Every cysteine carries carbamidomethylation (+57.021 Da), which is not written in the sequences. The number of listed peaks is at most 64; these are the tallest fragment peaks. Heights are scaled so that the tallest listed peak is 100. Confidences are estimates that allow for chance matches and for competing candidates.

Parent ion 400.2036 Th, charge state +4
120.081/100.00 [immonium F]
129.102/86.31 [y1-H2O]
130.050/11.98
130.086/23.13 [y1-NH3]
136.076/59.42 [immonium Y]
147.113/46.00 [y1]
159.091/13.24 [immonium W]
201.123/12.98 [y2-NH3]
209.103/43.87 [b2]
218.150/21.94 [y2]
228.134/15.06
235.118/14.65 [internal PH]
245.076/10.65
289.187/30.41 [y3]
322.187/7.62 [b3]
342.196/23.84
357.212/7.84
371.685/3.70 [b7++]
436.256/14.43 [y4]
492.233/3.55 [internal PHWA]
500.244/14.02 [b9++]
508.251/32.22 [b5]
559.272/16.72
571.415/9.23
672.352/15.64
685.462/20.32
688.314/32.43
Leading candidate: AHLADPHWAYFAAK, probability 99%
Molecular formula: C77H104N20O18
Monoisotopic mass: 1596.7837 Da
Explained intensity: 76%
Backbone bonds with an ion: 9 of 13
Source protein: XenA (xenA, Q88NF7)
Species: Pseudomonas putida
Neutral mass: 1596.785 Da

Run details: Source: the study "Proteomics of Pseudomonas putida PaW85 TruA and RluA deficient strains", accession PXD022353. The sample analysed here came from Pseudomonas putida KT2440. The sample: strain: PaW85 (KT2440 isogenic); material: whole cells; genotype: wild type; medium: M9 glucose + casamino acids; time: mid-log phase. The proteins underwent trypsin digestion. Instrument | LTQ Orbitrap XL.